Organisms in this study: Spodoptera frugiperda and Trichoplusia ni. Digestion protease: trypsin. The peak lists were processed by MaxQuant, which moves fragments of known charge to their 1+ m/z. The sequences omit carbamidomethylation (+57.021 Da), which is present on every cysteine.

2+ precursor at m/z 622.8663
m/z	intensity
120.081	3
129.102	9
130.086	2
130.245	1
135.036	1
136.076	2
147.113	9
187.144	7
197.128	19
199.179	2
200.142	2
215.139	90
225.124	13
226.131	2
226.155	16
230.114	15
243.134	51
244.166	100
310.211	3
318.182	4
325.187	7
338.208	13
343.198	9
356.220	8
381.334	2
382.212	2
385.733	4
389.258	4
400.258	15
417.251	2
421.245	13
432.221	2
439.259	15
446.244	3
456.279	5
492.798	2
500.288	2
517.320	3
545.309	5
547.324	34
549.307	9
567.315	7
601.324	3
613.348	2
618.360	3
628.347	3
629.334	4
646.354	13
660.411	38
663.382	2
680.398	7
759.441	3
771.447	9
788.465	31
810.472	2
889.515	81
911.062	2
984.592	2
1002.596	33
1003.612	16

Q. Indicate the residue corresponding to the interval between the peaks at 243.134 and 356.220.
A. The gap amounts to 113.086; the matching residue is leucine or isoleucine (L/I) at residue mass 113.084.

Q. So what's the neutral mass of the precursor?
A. From (m/z − 1.00728) × 2 we get 1243.718 Da.

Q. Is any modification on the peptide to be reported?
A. No.

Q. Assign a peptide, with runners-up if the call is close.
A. {"ELLTQIFGVPK": "99%"}

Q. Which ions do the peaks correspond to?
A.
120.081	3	Imm-F
129.102	9	y1-H2O+
130.086	2	y1-NH3+
130.245	1	none
135.036	1	none
136.076	2	none
147.113	9	y1+
187.144	7	none
197.128	19	int. VP
199.179	2	none
200.142	2	none
215.139	90	a2+
225.124	13	b2-H2O+
226.131	2	none
226.155	16	y2-H2O+
230.114	15	int. TQ
243.134	51	b2+
244.166	100	y2+
310.211	3	none
318.182	4	int. IFG
325.187	7	int. LTQ-H2O
338.208	13	b3-H2O+
343.198	9	int. LTQ
356.220	8	b3+
381.334	2	none
382.212	2	none
385.733	4	none
389.258	4	none
400.258	15	y4+
417.251	2	int. IFGV
421.245	13	none
432.221	2	none
439.259	15	b4-H2O+
446.244	3	none
456.279	5	int. LLTQ
492.798	2	y9-H2O++
500.288	2	none
517.320	3	none
545.309	5	none
547.324	34	y5+
549.307	9	none
567.315	7	b5-H2O+
601.324	3	none
613.348	2	none
618.360	3	none
628.347	3	none
629.334	4	none
646.354	13	none
660.411	38	y6+
663.382	2	none
680.398	7	b6-H2O+
759.441	3	none
771.447	9	y7-NH3+
788.465	31	y7+
810.472	2	none
889.515	81	y8+
911.062	2	none
984.592	2	y9-H2O+
1002.596	33	y9+
1003.612	16	none

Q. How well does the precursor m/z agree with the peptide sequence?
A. The error is +0.3 ppm relative to the theoretical m/z of 622.8661.

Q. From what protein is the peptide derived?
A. Ribosome biogenesis protein BRX1 homolog (LOC113495473, A0A7E5VP27, Trichoplusia ni), residues 172 to 182.

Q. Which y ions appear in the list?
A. y1, y2, y4, y5, y6, y7, y8 and y9.